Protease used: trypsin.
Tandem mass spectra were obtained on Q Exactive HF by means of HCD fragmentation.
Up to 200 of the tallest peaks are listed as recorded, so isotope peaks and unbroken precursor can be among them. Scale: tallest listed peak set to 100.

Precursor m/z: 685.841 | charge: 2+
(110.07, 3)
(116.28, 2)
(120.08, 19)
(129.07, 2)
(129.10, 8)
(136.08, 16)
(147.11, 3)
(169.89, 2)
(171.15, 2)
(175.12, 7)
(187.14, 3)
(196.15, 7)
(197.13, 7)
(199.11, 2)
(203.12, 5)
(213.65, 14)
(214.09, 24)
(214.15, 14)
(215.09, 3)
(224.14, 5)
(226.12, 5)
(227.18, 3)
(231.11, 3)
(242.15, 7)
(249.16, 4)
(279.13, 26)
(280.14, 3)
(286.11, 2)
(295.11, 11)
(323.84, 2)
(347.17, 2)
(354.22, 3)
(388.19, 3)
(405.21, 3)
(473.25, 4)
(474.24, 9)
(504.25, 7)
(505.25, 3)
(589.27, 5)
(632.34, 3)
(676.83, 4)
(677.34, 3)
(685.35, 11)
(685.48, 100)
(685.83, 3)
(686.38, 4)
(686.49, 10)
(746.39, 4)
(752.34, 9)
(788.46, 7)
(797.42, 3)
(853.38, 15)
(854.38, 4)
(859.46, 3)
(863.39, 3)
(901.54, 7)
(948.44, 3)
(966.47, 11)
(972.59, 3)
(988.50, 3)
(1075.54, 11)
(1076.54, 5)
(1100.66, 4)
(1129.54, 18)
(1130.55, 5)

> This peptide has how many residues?
11 amino acid residues.

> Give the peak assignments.
mz,ion
136.08,immonium Y
175.12,y1
224.14,b2-H2O
242.15,b2
388.19,b3-NH3
405.21,b3
474.24,y4
589.27,y5
676.83,prec-H2O^2+
677.34,prec-H2O^2+ 13C
752.34,y6
853.38,y7
854.38,y7 13C
966.47,y8
1129.54,y9
1130.55,y9 13C

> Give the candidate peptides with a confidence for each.
QIYLTYDNGQR
Chance of being right: 0.99
Alternatives: none found

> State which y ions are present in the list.
y1, y4, y5, y6, y7, y8 and y9.

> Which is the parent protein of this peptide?
Zgc:92590 isoform X1 (zgc:92590, A0AC58HGA1), residues 35 to 45 (not unique: other genes encoding it, 1).

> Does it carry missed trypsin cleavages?
Missed sites: 0.

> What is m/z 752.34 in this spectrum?
At m/z 752.34 the ion is y6, which denotes the last 6 residues (YDNGQR), charge 1+.